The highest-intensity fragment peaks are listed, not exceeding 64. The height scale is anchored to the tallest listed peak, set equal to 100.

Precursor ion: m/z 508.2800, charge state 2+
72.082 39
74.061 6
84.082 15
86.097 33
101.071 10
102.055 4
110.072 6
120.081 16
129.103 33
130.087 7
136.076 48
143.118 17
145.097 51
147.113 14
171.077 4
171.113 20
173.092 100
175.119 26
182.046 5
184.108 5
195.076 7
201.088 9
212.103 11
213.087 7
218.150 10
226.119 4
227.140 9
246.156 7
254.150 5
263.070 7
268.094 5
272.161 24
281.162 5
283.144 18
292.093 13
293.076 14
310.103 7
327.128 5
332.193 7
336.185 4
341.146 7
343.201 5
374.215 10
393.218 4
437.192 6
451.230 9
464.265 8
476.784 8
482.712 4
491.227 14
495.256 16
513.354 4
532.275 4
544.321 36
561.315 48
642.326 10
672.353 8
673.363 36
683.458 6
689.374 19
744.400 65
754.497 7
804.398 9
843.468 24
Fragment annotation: 175.119: y1 +R; 374.215: y3 +AQ; 544.321: y5 +GL; 673.363: y6 +E; 744.400: y7 +A; 843.468: y8 +V; 173.092: b2 +TA; 272.161: b3 +V; 343.201: b4 +A; 254.150: b3-H2O; 74.061: a1; 145.097: a2; 143.118: AV-CO internal; 171.113: AV internal; 201.088: AE internal; 72.082: Imm-V; 86.097: Imm-L/I; 101.071: Imm-Q; 102.055: Imm-E
Peptide matches:
* TAVAEGLAQR	high, 99%
PTMs: none | Theoretical neutral mass: 1014.5458 Da | Error: -0.4 ppm | Explained intensity: 52% | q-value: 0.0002 | Source protein: ATP-dependent Clp protease ATP-binding subunit clpA homolog (clpC, D1J7B8) | Residues: 241-250 | Neutral mass: 1014.545 Da | Residues the ladder does not order: T1-A2, G6-L7, A8-Q9

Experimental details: Sample source (organism): Ectocarpus siliculosus. Recorded for this sample: strain: Ec32; material: histones from isolated nuclei; extract: acid-extracted histones, SDS-PAGE gel band, protease digest. Enzymatic digestion was performed using trypsin. Fragment spectra were generated by HCD and measured on Q Exactive HF-X.